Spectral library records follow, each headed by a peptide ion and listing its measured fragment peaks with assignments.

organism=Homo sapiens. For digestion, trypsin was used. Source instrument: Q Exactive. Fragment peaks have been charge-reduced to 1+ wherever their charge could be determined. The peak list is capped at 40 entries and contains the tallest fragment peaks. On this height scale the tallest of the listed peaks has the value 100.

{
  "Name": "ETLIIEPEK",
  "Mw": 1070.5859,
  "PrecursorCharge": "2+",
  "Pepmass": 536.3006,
  "x": [140.070,141.101,147.112,166.085,169.096,185.091,185.163,199.179,201.122,203.083,203.102,213.086,213.158,221.128,227.102,227.174,231.097,240.133,242.148,295.174,297.126,299.060,300.136,324.154,326.173,343.178,371.174,373.207,411.261,415.037,465.216,484.236,502.252,615.331,728.414,803.391,804.392,830.496,841.499,859.456],
  "intensity": [6,14,14,13,35,7,16,17,14,6,13,18,6,7,7,8,7,40,11,13,17,25,14,17,25,9,20,100,7,6,14,33,20,79,51,6,20,7,18,7],
  "assignment": ["","","y1","","","","","int LI-CO","","","a2","b2-H2O","","","int EP","int LI","b2","","","","","","","","b3-H2O","","","y3","","","","y4-H2O","y4","y5","y6","","","","y7",""]
}
P(correct): 99%

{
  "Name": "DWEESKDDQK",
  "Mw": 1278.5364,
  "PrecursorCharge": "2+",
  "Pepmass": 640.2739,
  "x": [143.044,147.111,175.117,187.085,226.082,228.134,231.170,237.122,241.082,246.180,257.158,258.143,262.138,265.117,274.117,275.170,284.101,302.112,375.223,409.683,410.186,413.399,498.339,503.857,505.221,572.181,621.345,622.771,720.357,723.339,776.373,818.358,849.385,886.906,905.412,978.435,1005.371,1020.404,1034.462,1052.464],
  "intensity": [15,56,62,13,16,28,11,12,23,24,13,17,16,21,100,30,15,85,21,12,13,14,64,14,15,20,15,15,17,21,30,93,24,15,19,44,21,19,24,23],
  "assignment": ["","y1","","","","","","","","","y2-H2O","y2-NH3","","","a2","y2","b2-H2O","b2","","","","","","","y4","","","","y6","","","","y7","","","y8","b8","","",""]
}
P(correct): 99%

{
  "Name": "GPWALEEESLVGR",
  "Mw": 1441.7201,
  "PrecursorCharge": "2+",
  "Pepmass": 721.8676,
  "x": [155.081,159.091,175.118,187.071,190.052,201.122,204.097,215.138,232.140,235.143,263.138,275.134,284.140,288.203,305.124,313.165,331.207,341.161,377.182,384.203,412.197,418.208,497.289,525.282,531.323,567.252,654.330,660.370,680.337,789.411,900.442,918.448,990.566,1019.494,1031.533,1037.504,1037.512,1102.569,1288.653,1442.719],
  "intensity": [23,32,10,18,7,8,36,11,17,25,17,19,7,12,19,11,8,34,11,18,35,8,18,21,16,22,8,21,22,50,12,100,12,50,94,12,16,83,18,16],
  "assignment": ["b2","W immonium","y1","","","int SL","","","y2","","","","int PW","","","a3","y3","b3","","a4","b4","","a5","b5","y5","","b6","y6","","y7","y8-H2O","y8","","","y9","","","y10","y11","p"]
}
P(correct): 99%